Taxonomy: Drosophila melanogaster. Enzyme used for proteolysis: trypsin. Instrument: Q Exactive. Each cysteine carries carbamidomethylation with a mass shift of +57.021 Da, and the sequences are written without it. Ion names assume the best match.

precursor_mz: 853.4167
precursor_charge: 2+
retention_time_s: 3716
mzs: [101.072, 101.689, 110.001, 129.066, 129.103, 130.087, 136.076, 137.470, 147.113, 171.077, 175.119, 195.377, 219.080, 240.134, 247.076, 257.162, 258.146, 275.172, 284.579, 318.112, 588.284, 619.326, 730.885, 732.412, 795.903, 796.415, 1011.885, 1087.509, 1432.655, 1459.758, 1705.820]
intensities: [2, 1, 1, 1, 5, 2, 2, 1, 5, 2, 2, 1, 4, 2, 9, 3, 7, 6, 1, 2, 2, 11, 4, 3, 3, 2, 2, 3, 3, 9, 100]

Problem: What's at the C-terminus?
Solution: Lysine (K)

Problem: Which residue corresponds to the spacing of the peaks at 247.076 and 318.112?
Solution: For a gap of 71.036, the match is alanine (A), with residue mass 71.037.

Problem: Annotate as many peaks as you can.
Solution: 101.07 Imm-Q, 129.10 y(1)-H2O, 130.09 y(1)-NH3, 147.11 y(1), 219.08 a(2), 247.08 b(2), 257.16 y(2)-H2O, 258.15 y(2)-NH3, 275.17 y(2), 318.11 b(3), 619.33 y(5), 732.41 y(6), 795.90 y(14) 2+, 1087.51 b(10), 1459.76 y(13), 1705.82 parent

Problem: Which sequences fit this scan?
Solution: DMAGQDDKLICALQK
Confidence: high

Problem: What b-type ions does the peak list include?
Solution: b2, b3 and b10.

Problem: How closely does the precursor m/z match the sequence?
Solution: Since the calculated m/z is 853.4160, the error works out to +0.8 ppm.

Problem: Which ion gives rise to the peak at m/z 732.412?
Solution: m/z 732.412 is y(6): the last 6 residues (ICALQK), charge 1+.

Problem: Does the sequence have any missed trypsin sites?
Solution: It contains 1, located after K8.